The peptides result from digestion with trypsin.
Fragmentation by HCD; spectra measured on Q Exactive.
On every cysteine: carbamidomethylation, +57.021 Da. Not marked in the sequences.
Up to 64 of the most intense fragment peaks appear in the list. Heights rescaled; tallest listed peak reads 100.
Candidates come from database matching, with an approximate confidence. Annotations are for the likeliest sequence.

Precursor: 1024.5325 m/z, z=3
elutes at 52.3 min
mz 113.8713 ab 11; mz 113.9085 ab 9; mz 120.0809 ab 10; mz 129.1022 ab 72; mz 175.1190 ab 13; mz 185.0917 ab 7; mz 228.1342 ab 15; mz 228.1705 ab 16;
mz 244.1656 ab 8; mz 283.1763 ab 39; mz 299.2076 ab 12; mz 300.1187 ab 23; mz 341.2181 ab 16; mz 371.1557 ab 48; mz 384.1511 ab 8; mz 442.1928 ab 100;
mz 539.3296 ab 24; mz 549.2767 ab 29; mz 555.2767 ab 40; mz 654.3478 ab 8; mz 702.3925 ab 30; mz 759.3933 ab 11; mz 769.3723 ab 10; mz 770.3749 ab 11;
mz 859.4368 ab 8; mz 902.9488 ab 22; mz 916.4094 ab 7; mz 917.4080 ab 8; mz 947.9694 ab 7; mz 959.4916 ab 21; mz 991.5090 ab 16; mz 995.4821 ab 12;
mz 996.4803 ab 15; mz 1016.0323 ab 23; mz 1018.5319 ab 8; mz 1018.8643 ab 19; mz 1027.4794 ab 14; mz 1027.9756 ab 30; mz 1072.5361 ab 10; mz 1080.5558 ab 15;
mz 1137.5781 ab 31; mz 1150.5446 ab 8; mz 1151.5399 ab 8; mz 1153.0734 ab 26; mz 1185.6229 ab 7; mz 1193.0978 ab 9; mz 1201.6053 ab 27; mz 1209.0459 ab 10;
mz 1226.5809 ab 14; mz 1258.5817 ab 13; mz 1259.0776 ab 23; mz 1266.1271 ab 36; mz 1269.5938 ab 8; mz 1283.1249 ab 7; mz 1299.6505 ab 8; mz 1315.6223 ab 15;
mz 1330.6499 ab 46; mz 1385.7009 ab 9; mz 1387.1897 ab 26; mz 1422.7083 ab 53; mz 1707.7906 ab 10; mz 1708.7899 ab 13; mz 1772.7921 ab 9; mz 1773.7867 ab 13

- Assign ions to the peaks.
  175.1190 y1, 228.1342 int(LGG), 228.1705 b2, 299.2076 b3, 341.2181 int(LGGL), 549.2767 y4, 759.3933 y14++, 859.4368 y16++, 902.9488 y17++, 959.4916 y18++, 991.5090 y27+++, 1016.0323 y19++, 1018.5319 precursor-H2O+++, 1018.8643 precursor-H2O+++ iso1, 1080.5558 y20++, 1137.5781 y21++, 1193.0978 y22-NH3++, 1201.6053 y22++, 1266.1271 y23++, 1330.6499 y24++, 1387.1897 y25++, 1422.7083 y26++

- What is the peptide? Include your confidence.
  1) VKALEEQNELLSAELGGLRAQSADTSWR (confident, 99%)